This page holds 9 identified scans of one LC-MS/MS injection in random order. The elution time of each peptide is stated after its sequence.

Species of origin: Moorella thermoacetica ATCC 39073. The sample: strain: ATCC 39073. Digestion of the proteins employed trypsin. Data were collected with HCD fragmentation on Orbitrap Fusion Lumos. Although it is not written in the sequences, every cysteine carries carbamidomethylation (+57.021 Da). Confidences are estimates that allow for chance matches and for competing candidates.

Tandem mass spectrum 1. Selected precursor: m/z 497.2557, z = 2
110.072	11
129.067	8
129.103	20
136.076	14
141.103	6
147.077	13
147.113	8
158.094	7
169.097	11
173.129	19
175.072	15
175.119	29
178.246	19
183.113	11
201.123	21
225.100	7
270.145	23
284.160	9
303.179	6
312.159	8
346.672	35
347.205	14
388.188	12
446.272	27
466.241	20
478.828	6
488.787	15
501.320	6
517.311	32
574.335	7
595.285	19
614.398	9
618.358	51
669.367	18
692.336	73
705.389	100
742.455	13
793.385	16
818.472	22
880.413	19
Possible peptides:
#1 LSTPEYQR | 99%
Annotation:
Imm-Y	136.076
y1-NH3	158.094
a2	173.129
y1	175.119
b2-H2O	183.113
b2	201.123
b3-H2O	284.160
y2	303.179
y5++	346.672
y6-H2O++	388.188
y3	466.241
y4	595.285
y5	692.336
y6	793.385
y7	880.413
Elution time: 22.2 minutes

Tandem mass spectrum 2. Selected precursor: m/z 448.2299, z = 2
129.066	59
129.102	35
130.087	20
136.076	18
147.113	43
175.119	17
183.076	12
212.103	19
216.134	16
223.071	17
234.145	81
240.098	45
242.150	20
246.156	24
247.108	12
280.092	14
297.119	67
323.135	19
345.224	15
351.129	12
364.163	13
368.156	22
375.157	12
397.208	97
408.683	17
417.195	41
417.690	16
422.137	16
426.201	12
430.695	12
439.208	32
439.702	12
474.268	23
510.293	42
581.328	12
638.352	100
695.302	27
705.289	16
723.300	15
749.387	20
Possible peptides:
#1 EQGAIYSK | 99%
Annotation:
internal GA	129.066
y1-H2O	129.102
y1-NH3	130.087
Imm-Y	136.076
y1	147.113
y2-H2O	216.134
y2	234.145
b2-H2O	240.098
internal GAI	242.150
b3-H2O	297.119
b4-H2O	368.156
y3	397.208
y4	510.293
y5	581.328
y6	638.352
y7-NH3	749.387
Elution time: 15.0 minutes

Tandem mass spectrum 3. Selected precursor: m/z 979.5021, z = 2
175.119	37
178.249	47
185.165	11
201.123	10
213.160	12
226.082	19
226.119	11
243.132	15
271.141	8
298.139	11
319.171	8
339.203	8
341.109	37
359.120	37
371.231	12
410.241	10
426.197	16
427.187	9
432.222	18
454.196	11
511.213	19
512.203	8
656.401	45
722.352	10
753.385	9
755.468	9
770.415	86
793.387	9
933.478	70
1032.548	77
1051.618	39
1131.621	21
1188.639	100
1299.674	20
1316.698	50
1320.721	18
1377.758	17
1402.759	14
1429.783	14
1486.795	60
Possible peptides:
#1 ENDIGLQGVVYPQLAADR | 99%
Annotation:
y1	175.119
b2-H2O	226.082
internal PQ	226.119
internal PQL	339.203
b3-H2O	341.109
b3	359.120
internal PQLA	410.241
y4	432.222
b4-H2O	454.196
b5-H2O	511.213
b5-NH3	512.203
y7-NH3	753.385
y7	770.415
y8	933.478
y9	1032.548
y10	1131.621
y11	1188.639
y12-NH3	1299.674
y12	1316.698
y13	1429.783
y14	1486.795
Elution time: 84.8 minutes

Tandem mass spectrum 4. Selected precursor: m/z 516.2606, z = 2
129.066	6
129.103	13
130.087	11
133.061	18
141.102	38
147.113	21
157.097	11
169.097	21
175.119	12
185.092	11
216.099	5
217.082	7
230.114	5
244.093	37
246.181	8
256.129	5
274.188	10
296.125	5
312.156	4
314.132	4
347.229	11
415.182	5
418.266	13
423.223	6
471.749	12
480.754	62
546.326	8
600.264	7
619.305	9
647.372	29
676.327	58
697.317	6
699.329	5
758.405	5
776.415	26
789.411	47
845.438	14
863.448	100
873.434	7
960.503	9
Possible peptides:
#1 NQLGSEEVR | 99%
Annotation:
y1	175.119
y2	274.188
y5	619.305
y6	676.327
y7	789.411
Elution time: 28.0 minutes

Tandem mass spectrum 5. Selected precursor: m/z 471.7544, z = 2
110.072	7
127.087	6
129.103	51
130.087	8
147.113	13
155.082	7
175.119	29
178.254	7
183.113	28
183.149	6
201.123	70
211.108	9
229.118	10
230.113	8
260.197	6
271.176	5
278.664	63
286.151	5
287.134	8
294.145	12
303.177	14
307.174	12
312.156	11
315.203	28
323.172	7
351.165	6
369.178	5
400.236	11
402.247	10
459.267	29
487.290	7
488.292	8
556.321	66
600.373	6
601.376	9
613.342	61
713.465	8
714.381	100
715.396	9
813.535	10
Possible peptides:
#1 EVTGPGVQR | 99%
Annotation:
internal GP-CO	127.087
internal GP	155.082
y1	175.119
a2	201.123
b2-H2O	211.108
b2	229.118
y5++	278.664
y2-NH3	286.151
y2	303.177
y6++	307.174
b3-H2O	312.156
b4-H2O	369.178
y3	402.247
y4	459.267
y5	556.321
y6	613.342
Elution time: 15.1 minutes

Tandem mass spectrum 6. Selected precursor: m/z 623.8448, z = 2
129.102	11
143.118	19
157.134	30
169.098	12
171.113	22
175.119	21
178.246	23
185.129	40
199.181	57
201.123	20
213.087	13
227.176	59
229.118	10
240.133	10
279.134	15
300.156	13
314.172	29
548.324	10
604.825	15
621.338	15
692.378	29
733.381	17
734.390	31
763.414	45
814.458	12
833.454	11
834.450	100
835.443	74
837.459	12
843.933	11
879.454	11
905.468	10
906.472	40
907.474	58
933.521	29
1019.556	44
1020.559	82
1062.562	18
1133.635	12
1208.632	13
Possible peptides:
#1 LAEVAAATMTLR | 99%
Annotation:
a2	157.134
y1	175.119
b2	185.129
internal AEV	300.156
b3	314.172
y5	621.338
y6	692.378
y7	763.414
y8	834.450
y9	933.521
y10	1062.562
Elution time: 58.6 minutes

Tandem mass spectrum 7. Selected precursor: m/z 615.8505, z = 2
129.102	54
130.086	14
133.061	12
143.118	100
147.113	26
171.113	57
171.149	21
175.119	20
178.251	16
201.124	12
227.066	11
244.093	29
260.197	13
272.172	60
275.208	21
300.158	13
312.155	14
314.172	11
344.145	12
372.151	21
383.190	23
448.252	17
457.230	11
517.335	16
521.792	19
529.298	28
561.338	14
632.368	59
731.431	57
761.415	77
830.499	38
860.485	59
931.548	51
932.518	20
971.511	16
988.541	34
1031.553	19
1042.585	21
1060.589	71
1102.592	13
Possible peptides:
#1 AVETVVDEIKK | 99%
Annotation:
y1-H2O	129.102
y1-NH3	130.086
a2	143.118
y1	147.113
b2	171.113
internal TV	201.124
y2	275.208
b3	300.158
internal VVD	314.172
internal VDE	344.145
b4-H2O	383.190
internal VDEI	457.230
y4	517.335
y9-H2O++	521.792
y5	632.368
y6	731.431
y7	830.499
y8	931.548
y9-H2O	1042.585
y9	1060.589
Another precursor seems to contribute: DQQVEALTTAR, charge 2, m/z 616.32; its peaks: y1 175.119, b2 244.093, b3 372.151, y4 448.252, y5 561.338, y7 761.415, y8 860.485, y9 988.541
Elution time: 33.7 minutes

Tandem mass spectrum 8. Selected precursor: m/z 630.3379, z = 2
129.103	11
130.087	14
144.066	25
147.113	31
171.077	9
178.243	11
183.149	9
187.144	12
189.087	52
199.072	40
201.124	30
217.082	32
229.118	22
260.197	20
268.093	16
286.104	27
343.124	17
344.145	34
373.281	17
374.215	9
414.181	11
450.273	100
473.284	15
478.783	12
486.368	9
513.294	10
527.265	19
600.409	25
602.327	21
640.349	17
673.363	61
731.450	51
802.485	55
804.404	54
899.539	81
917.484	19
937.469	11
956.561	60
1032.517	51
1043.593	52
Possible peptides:
#1 DTSGPAMNILIK | 99%
Annotation:
y1-H2O	129.103
y1-NH3	130.087
y1	147.113
a2	189.087
b2-H2O	199.072
b2	217.082
y2	260.197
b3-H2O	286.104
b4-H2O	343.124
y3	373.281
internal PAMN	414.181
y8++	450.273
y9++	478.783
y4	486.368
y10-H2O++	513.294
internal PAMNI	527.265
y5	600.409
internal PAMNIL	640.349
y6	731.450
y7	802.485
y8	899.539
y9	956.561
y10	1043.593
Another precursor seems to contribute: VEDLMAEVAAGR, charge 2, m/z 630.82; its peaks: b2 229.118, b3 344.145, y4 374.215, y5 473.284, y6 602.327, y7 673.363, y8 804.404, y9 917.484, y10 1032.517
Elution time: 69.5 minutes

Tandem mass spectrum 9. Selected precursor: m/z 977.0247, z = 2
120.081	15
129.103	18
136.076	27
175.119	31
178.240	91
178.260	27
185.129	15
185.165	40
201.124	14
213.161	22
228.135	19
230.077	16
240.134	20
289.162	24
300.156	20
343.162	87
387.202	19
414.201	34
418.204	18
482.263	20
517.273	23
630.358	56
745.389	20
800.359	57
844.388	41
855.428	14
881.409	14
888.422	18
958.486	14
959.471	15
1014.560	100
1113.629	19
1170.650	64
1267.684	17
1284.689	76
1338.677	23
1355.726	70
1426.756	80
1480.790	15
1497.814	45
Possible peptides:
#1 LNDLAAANGVGIVDIVENR | 99%
Annotation:
y1	175.119
internal LA	185.129
internal IV-CO	185.165
internal IV	213.161
b2	228.135
internal ND	230.077
y2	289.162
internal DLA	300.156
b3	343.162
internal NDLA	414.201
y3	418.204
y4	517.273
y5	630.358
y6	745.389
y9	1014.560
y10	1113.629
y11	1170.650
y12-NH3	1267.684
y12	1284.689
y13	1355.726
y14	1426.756
y15-NH3	1480.790
y15	1497.814
Elution time: 96.9 minutes